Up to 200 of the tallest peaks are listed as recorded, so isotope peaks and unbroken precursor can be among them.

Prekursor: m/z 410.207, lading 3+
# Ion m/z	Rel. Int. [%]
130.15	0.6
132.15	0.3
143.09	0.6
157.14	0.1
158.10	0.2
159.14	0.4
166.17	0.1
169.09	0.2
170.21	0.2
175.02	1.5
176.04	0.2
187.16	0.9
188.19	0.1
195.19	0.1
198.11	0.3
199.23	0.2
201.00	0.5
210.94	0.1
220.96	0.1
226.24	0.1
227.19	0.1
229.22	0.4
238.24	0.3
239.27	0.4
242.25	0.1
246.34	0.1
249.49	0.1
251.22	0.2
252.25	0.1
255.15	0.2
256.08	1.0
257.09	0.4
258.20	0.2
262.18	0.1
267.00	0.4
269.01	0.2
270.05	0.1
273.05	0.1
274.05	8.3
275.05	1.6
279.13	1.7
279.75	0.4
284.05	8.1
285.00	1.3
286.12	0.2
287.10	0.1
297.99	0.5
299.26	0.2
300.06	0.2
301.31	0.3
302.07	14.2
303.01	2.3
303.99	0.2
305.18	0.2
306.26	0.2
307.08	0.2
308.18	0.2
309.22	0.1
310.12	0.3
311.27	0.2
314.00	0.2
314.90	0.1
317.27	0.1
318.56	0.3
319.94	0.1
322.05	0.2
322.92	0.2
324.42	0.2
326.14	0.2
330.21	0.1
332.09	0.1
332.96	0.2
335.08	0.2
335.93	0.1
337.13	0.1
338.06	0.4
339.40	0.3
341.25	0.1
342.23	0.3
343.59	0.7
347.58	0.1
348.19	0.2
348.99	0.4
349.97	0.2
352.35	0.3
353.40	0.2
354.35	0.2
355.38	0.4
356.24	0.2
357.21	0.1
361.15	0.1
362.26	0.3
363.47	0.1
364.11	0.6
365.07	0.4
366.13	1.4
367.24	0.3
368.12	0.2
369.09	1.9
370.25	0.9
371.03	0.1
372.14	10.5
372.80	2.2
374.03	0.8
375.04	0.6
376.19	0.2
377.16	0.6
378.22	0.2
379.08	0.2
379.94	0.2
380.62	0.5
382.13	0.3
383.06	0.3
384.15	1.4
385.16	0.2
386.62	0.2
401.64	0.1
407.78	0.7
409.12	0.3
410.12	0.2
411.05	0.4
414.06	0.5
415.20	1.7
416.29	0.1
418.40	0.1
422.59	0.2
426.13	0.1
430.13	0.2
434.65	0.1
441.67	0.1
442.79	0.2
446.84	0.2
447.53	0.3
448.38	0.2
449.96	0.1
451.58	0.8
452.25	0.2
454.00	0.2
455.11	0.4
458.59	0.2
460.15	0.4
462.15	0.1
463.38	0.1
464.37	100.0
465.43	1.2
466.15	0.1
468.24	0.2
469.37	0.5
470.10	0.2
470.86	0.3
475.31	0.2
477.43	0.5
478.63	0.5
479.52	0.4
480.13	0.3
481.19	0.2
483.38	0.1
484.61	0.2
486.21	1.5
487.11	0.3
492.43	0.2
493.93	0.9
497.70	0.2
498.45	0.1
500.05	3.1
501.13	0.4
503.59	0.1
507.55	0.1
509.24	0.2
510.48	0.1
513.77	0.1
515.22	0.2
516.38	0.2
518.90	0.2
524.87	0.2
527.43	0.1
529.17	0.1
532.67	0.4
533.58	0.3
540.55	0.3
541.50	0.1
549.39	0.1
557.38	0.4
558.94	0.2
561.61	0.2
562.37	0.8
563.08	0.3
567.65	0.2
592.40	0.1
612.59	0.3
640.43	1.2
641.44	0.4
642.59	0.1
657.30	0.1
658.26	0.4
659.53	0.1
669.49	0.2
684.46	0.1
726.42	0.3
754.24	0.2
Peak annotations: 464.37 (y8++), 302.07 (b2+), 372.14 (y6++ or y9+++), 274.05 (a2+), 284.05 (b2-H2O+)
Match: DWLAGERPER, probability 99%
Modifications: none; Chemical formula: C53H81N17O17; Taxon: Schizosaccharomyces pombe; Residues whose order the peaks leave open: D1-W2, L3-R10

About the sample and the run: This sample is of Schizosaccharomyces pombe OY26 origin. The sample: strain: oy26; material: whole cell lysate; extract: in-gel digest with AspN. The protein sample was treated with Asp-N for digestion. Instrument: LTQ Orbitrap Elite (fragmentation by CID). Expect fragment mass errors of up to 0.5 m/z.